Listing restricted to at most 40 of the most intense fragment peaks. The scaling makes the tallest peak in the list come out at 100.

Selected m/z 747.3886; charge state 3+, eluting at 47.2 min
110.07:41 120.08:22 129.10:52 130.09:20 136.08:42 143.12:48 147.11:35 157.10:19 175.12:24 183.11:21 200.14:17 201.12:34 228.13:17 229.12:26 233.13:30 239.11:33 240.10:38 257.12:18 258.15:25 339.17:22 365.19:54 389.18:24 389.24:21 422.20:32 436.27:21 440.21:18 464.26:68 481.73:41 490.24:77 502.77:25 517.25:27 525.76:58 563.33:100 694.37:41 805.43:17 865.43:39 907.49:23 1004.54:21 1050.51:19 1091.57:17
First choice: [Carbamidomethyl]-LGHVVMGNNAVSPYQQVIEK
How sure: 0.75
Also possible: none of these (0.25)
Peak annotations:
147.11: y(1)
389.24: y(3)
907.49: y(7)
1004.54: y(8)
502.77: y(8)^2
1091.57: y(9)
228.13: b(2)
365.19: b(3)
464.26: b(4)
563.33: b(5)
694.37: b(6)
865.43: b(8)
490.24: b(9)^2
1050.51: b(10)
525.76: b(10)^2
129.10: y(1)-H2O
130.09: y(1)-NH3
258.15: y(2)-H2O
481.73: b(9)-NH3^2
517.25: b(10)-NH3^2
143.12: a(1)
200.14: a(2)
436.27: a(4)
257.12: internal QQ
389.18: internal PYQ
110.07: imm(H)
136.08: imm(Y)

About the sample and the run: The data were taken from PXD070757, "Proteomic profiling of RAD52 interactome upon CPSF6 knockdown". Material from Homo sapiens was analysed. Recorded for this sample: strain: HEK293T; material: cells; treatment: RAD52-FLAG bait; extract: anti-FLAG immunoprecipitation. The protease used was trypsin. Acquisition: HCD on Q Exactive.